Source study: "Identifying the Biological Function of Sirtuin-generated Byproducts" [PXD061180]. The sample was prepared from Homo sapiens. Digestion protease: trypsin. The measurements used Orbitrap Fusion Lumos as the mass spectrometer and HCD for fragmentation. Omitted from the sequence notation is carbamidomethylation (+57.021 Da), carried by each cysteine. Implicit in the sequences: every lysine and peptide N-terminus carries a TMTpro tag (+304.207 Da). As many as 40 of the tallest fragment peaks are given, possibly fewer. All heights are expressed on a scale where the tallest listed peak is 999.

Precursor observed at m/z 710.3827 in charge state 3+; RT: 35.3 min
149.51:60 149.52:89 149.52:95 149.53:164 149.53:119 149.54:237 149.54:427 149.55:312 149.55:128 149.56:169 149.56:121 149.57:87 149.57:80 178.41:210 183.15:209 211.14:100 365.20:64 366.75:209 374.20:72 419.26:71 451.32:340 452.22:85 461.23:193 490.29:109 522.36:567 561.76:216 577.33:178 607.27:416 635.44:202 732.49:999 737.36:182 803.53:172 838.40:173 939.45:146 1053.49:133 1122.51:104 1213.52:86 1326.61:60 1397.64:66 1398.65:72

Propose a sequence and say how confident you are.
NASCTTNCLAPLAK
Assignment confidence: high

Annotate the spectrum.
451.32 [y1]; 522.36 [y2]; 635.44 [y3]; 732.49 [y4]; 366.75 [y4²⁺]; 803.53 [y5]; 419.26 [b1]; 490.29 [b2]; 577.33 [b3]; 737.36 [b4]; 838.40 [b5]; 939.45 [b6]; 1053.49 [b7]; 1213.52 [b8]; 1326.61 [b9]; 1397.64 [b10]; 183.15 [internal PL-CO]; 211.14 [internal PL]; 1398.65 [b10 M+1]

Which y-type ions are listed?
y1, y2, y3, y4 and y5.